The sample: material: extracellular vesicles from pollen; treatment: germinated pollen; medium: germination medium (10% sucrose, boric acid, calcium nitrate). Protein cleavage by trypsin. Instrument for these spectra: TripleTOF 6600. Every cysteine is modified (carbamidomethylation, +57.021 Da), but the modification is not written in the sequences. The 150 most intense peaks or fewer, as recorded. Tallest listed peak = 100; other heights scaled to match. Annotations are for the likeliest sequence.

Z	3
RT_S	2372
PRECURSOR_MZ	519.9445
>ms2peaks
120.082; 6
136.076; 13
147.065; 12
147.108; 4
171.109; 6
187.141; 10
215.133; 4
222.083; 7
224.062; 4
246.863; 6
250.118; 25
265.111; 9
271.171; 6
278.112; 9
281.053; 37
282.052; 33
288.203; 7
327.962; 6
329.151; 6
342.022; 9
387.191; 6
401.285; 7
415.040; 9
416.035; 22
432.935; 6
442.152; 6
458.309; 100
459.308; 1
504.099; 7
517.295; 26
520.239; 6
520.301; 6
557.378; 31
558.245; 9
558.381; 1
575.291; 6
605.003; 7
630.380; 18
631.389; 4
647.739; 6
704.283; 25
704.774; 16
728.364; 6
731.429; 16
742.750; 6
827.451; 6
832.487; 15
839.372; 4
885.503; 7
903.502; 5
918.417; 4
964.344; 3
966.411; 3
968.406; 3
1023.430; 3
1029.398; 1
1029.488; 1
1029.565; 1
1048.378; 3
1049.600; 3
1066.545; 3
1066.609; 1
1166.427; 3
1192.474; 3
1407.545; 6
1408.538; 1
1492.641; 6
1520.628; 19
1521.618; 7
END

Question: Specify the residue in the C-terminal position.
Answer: K, that is, lysine.

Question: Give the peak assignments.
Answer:
y4	517.295
y5	630.380
y6	731.429
y7	832.487
y8	903.502
b2	278.112
y3-NH3	387.191
y8-H2O	885.503
a2	250.118
imm Y	136.076
y5 13C	631.389

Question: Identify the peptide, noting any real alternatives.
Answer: NYITYATTLLQEK - confident, 99%

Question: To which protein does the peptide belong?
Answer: Ribonuclease P protein subunit p25-like protein (CEY00_Acc12239, A0A2R6QYM5), residues 31 to 43.

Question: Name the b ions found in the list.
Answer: b2.

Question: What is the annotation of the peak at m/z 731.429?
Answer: The identity of the m/z 731.429 peak is y6: the last 6 residues (TLLQEK), charge 1+.

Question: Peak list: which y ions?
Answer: y4, y5, y6, y7 and y8.